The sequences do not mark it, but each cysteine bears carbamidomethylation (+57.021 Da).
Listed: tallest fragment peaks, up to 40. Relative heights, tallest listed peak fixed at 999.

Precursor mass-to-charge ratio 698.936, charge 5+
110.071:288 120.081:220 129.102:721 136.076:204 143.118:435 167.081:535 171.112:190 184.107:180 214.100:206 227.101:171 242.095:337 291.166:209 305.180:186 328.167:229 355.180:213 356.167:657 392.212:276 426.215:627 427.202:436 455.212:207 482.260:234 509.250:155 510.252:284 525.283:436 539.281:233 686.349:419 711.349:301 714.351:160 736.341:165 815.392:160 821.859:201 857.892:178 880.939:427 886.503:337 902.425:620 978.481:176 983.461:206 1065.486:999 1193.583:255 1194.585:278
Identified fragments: 110.071 = imm(H), 120.081 = imm(F), 129.102 = y1-H2O, 136.076 = imm(Y), 143.118 = int AV-CO, 171.112 = int AV, 227.101 = int EP, 242.095 = b2-H2O, 291.166 = y3, 355.180 = b3-H2O, 356.167 = b3-NH3, 392.212 = y4, 426.215 = b4-H2O, 427.202 = b4-NH3, 455.212 = int PEEV, 525.283 = b5-H2O, 539.281 = y5, 686.349 = y6, 711.349 = b7-H2O, 815.392 = y7, 880.939 = y15^2, 902.425 = y8, 983.461 = y25^3, 1065.486 = y9, 1193.583 = y10, 1194.585 = y10 13C
Best hit: QMIAVADENQNHHLEPEEVLKYSEFFTGSK (confidence 0.90)
Mods: none; Elemental formula: C154H232N40O51S; Monoisotopic mass: 3489.6511 Da; Matched intensity: 75%; Source protein: 45 kDa calcium-binding protein (SDF4, Q9BRK5); Position in protein: 321-350; Organism: Homo sapiens; Measured neutral mass: 3489.644 Da; Order not fixed by the main ion series: Q1-V5, A6-E15, P16-L20, G28-K30

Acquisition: The sample analysed here came from Homo sapiens. Digested with trypsin. Fragmentation type: HCD.